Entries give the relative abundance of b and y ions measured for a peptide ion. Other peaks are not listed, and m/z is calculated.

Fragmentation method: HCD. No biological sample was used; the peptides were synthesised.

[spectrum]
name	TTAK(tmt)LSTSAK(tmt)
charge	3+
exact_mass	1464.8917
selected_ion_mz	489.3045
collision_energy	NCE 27
│ mass │ I(rel) │ annotation │
│ 835.509 │ 11 │ y6 │
│ 831.514 │ 6 │ b6 │
│ 744.482 │ 9 │ b5 │
│ 722.425 │ 77 │ y5 │
│ 635.393 │ 100 │ y4 │
│ 632.405 │ 40 │ y8(2+) │
│ 631.398 │ 28 │ b4 │
│ 596.887 │ 23 │ y7(2+) │
│ 534.345 │ 81 │ y3 │
│ 447.313 │ 43 │ y2 │
│ 416.260 │ 17 │ b6(2+) │
│ 376.276 │ 30 │ y1 │
│ 372.744 │ 21 │ b5(2+) │
│ 361.716 │ 4 │ y5(2+) │
│ 318.200 │ 5 │ y4(2+) │
│ 316.202 │ 67 │ b4(2+) │
│ 203.103 │ 18 │ b2 │

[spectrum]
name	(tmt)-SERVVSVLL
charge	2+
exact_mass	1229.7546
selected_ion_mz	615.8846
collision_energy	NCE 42
│ mass │ I(rel) │ annotation │
│ 986.583 │ 13 │ b7 │
│ 914.567 │ 6 │ y8 │
│ 887.515 │ 23 │ b6 │
│ 800.483 │ 6 │ b5 │
│ 785.524 │ 7 │ y7 │
│ 701.414 │ 4 │ b4 │
│ 602.346 │ 11 │ b3 │
│ 550.337 │ 31 │ b8(2+) │
│ 493.795 │ 60 │ b7(2+) │
│ 446.245 │ 23 │ b2 │
│ 444.261 │ 100 │ b6(2+) │
│ 400.745 │ 20 │ b5(2+) │
│ 351.211 │ 15 │ b4(2+) │
│ 317.202 │ 10 │ b1 │
│ 245.186 │ 38 │ y2 │
│ 132.102 │ 19 │ y1 │

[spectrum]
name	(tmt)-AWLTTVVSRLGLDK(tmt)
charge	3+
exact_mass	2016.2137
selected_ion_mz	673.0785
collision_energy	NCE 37
│ mass │ I(rel) │ annotation │
│ 1000.603 │ 17 │ b7 │
│ 901.534 │ 12 │ b6 │
│ 859.014 │ 40 │ y13(2+) │
│ 821.480 │ 56 │ b13(2+) │
│ 802.466 │ 16 │ b5 │
│ 774.492 │ 30 │ y5 │
│ 765.974 │ 31 │ y12(2+) │
│ 709.432 │ 36 │ y11(2+) │
│ 701.418 │ 11 │ b4 │
│ 678.914 │ 6 │ b10(2+) │
│ 661.408 │ 49 │ y4 │
│ 658.909 │ 8 │ y10(2+) │
│ 622.372 │ 33 │ b9(2+) │
│ 608.385 │ 9 │ y9(2+) │
│ 604.387 │ 12 │ y3 │
│ 600.371 │ 20 │ b3 │
│ 509.316 │ 6 │ y7(2+) │
│ 491.303 │ 19 │ y2 │
│ 487.287 │ 28 │ b2 │
│ 465.800 │ 7 │ y6(2+) │
│ 376.276 │ 100 │ y1 │
│ 301.207 │ 49 │ b1 │

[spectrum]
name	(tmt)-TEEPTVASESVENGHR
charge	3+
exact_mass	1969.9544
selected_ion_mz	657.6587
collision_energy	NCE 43
│ mass │ I(rel) │ annotation │
│ 1184.565 │ 2 │ y11 │
│ 1085.497 │ 15 │ y10 │
│ 1014.460 │ 18 │ y9 │
│ 957.509 │ 5 │ b7 │
│ 927.428 │ 8 │ y8 │
│ 886.472 │ 12 │ b6 │
│ 798.385 │ 29 │ y7 │
│ 787.404 │ 57 │ b5 │
│ 711.353 │ 10 │ y6 │
│ 686.356 │ 11 │ b4 │
│ 612.285 │ 22 │ y5 │
│ 589.303 │ 100 │ b3 │
│ 483.242 │ 23 │ y4 │
│ 460.260 │ 32 │ b2 │
│ 369.199 │ 10 │ y3 │
│ 331.218 │ 9 │ b1 │
│ 312.178 │ 6 │ y2 │
│ 175.119 │ 30 │ y1 │

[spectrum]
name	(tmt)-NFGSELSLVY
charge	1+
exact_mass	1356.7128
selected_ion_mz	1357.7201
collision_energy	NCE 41
│ mass │ I(rel) │ annotation │
│ 964.494 │ 22 │ b7 │
│ 877.462 │ 30 │ b6 │
│ 764.378 │ 100 │ b5 │
│ 635.335 │ 56 │ b4 │
│ 548.303 │ 45 │ b3 │
│ 491.282 │ 35 │ b2 │
│ 344.213 │ 92 │ b1 │
│ 182.081 │ 2 │ y1 │

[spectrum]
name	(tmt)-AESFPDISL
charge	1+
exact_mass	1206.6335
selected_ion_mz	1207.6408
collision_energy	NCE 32
│ mass │ I(rel) │ annotation │
│ 1076.546 │ 11 │ b8 │
│ 989.514 │ 22 │ b7 │
│ 876.430 │ 100 │ b6 │
│ 761.403 │ 4 │ b5 │
│ 691.366 │ 4 │ y6 │
│ 664.350 │ 96 │ b4 │
│ 544.298 │ 12 │ y5 │
│ 517.282 │ 76 │ b3 │
│ 430.250 │ 43 │ b2 │
│ 332.218 │ 1 │ y3 │
│ 301.207 │ 17 │ b1 │

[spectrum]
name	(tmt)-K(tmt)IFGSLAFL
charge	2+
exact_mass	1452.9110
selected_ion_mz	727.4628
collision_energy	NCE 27
│ mass │ I(rel) │ annotation │
│ 1175.755 │ 7 │ b7 │
│ 1104.718 │ 3 │ b6 │
│ 991.634 │ 1 │ b5 │
│ 847.581 │ 2 │ b3 │
│ 700.512 │ 2 │ b2 │
│ 661.915 │ 91 │ b8(2+) │
│ 588.381 │ 100 │ b7(2+) │
│ 587.428 │ 2 │ b1 │
│ 552.863 │ 28 │ b6(2+) │
│ 496.321 │ 6 │ b5(2+) │
│ 452.805 │ 2 │ b4(2+) │
│ 350.207 │ 1 │ y3 │
│ 279.170 │ 10 │ y2 │

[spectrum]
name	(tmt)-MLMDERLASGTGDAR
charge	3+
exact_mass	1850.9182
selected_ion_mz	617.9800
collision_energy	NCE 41
│ mass │ I(rel) │ annotation │
│ 849.405 │ 4 │ b5 │
│ 847.427 │ 5 │ y9 │
│ 803.892 │ 7 │ b13(2+) │
│ 746.378 │ 2 │ b12(2+) │
│ 734.343 │ 7 │ y8 │
│ 720.362 │ 20 │ b4 │
│ 667.344 │ 1 │ b10(2+) │
│ 663.306 │ 5 │ y7 │
│ 605.335 │ 7 │ b3 │
│ 595.317 │ 1 │ b8(2+) │
│ 576.274 │ 3 │ y6 │
│ 566.789 │ 12 │ y11(2+) │
│ 503.257 │ 3 │ b6(2+) │
│ 502.268 │ 3 │ y10(2+) │
│ 474.295 │ 12 │ b2 │
│ 361.211 │ 15 │ b1 │
│ 246.156 │ 100 │ y2 │
│ 175.119 │ 19 │ y1 │

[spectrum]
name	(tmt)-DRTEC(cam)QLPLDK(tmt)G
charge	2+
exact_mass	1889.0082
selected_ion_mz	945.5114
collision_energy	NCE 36
│ mass │ I(rel) │ annotation │
│ 1457.726 │ 100 │ b10 │
│ 1389.724 │ 7 │ y10 │
│ 1342.699 │ 8 │ b9 │
│ 1159.634 │ 5 │ y8 │
│ 1132.562 │ 11 │ b7 │
│ 1019.478 │ 11 │ b6 │
│ 907.995 │ 7 │ b11(2+) │
│ 891.419 │ 6 │ b5 │
│ 871.545 │ 11 │ y6 │
│ 773.416 │ 41 │ y11(2+) │
│ 758.461 │ 44 │ y5 │
│ 731.389 │ 15 │ b4 │
│ 729.366 │ 11 │ b10(2+) │
│ 548.324 │ 10 │ y3 │
│ 501.298 │ 8 │ b2 │
│ 433.297 │ 69 │ y2 │
│ 345.197 │ 4 │ b1 │

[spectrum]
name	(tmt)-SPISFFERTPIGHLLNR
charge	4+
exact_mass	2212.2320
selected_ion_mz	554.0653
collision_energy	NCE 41
│ mass │ I(rel) │ annotation │
│ 919.547 │ 14 │ y8 │
│ 900.499 │ 8 │ y15(2+) │
│ 843.957 │ 33 │ y14(2+) │
│ 800.441 │ 10 │ y13(2+) │
│ 781.432 │ 62 │ b12(2+) │
│ 761.440 │ 13 │ b5 │
│ 752.922 │ 16 │ b11(2+) │
│ 726.907 │ 17 │ y12(2+) │
│ 709.410 │ 32 │ y6 │
│ 653.373 │ 8 │ y11(2+) │
│ 652.389 │ 11 │ y5 │
│ 647.853 │ 30 │ b9(2+) │
│ 614.371 │ 23 │ b4 │
│ 597.329 │ 32 │ b8(2+) │
│ 588.852 │ 7 │ y10(2+) │
│ 527.339 │ 29 │ b3 │
│ 515.330 │ 92 │ y4 │
│ 402.246 │ 71 │ y3 │
│ 326.698 │ 21 │ y5(2+) │
│ 317.202 │ 100 │ b1 │
│ 289.162 │ 16 │ y2 │
│ 175.119 │ 35 │ y1 │

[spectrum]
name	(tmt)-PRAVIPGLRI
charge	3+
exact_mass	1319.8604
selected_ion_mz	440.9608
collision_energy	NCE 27
│ mass │ I(rel) │ annotation │
│ 555.361 │ 100 │ y5 │
│ 517.340 │ 25 │ b8(2+) │
│ 460.798 │ 25 │ b7(2+) │
│ 383.760 │ 75 │ b5(2+) │
│ 278.184 │ 50 │ y5(2+) │

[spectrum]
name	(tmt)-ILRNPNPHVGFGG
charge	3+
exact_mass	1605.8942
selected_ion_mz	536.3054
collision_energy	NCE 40
│ mass │ I(rel) │ annotation │
│ 937.578 │ 6 │ b6 │
│ 664.393 │ 4 │ b10(2+) │
│ 635.883 │ 3 │ b9(2+) │
│ 586.349 │ 45 │ b8(2+) │
│ 517.819 │ 51 │ b7(2+) │
│ 469.293 │ 100 │ b6(2+) │
│ 456.338 │ 2 │ b2 │
│ 412.271 │ 6 │ b5(2+) │
│ 363.745 │ 17 │ b4(2+) │
│ 343.254 │ 8 │ b1 │
│ 337.151 │ 1 │ y4 │
│ 306.723 │ 6 │ b3(2+) │
│ 280.129 │ 7 │ y3 │
│ 133.061 │ 9 │ y2 │

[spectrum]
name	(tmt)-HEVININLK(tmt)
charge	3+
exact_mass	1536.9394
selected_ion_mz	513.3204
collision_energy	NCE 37
│ mass │ I(rel) │ annotation │
│ 1049.594 │ 2 │ b7 │
│ 935.551 │ 2 │ b6 │
│ 830.530 │ 9 │ y5 │
│ 822.467 │ 46 │ b5 │
│ 716.487 │ 14 │ y4 │
│ 708.424 │ 32 │ b4 │
│ 603.403 │ 72 │ y3 │
│ 595.340 │ 100 │ b3 │
│ 586.366 │ 20 │ y8(2+) │
│ 496.272 │ 86 │ b2 │
│ 489.360 │ 49 │ y2 │
│ 468.279 │ 13 │ b6(2+) │
│ 411.737 │ 27 │ b5(2+) │
│ 376.276 │ 75 │ y1 │
│ 367.229 │ 29 │ b1 │
│ 354.716 │ 14 │ b4(2+) │
│ 298.174 │ 35 │ b3(2+) │
│ 248.639 │ 22 │ b2(2+) │
│ 184.118 │ 2 │ b1(2+) │

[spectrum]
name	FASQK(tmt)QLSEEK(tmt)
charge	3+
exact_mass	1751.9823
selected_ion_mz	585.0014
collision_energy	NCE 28
│ mass │ I(rel) │ annotation │
│ 962.536 │ 7 │ y6 │
│ 919.520 │ 3 │ b6 │
│ 834.477 │ 23 │ y5 │
│ 791.461 │ 7 │ b5 │
│ 767.946 │ 18 │ y9(2+) │
│ 724.430 │ 7 │ y8(2+) │
│ 721.393 │ 100 │ y4 │
│ 689.364 │ 4 │ b10(2+) │
│ 660.400 │ 19 │ y7(2+) │
│ 634.361 │ 29 │ y3 │
│ 560.322 │ 9 │ b8(2+) │
│ 516.806 │ 25 │ b7(2+) │
│ 505.318 │ 20 │ y2 │
│ 481.771 │ 4 │ y6(2+) │
│ 460.264 │ 18 │ b6(2+) │
│ 396.234 │ 10 │ b5(2+) │
│ 376.276 │ 18 │ y1 │
│ 306.145 │ 3 │ b3 │
│ 219.113 │ 10 │ b2 │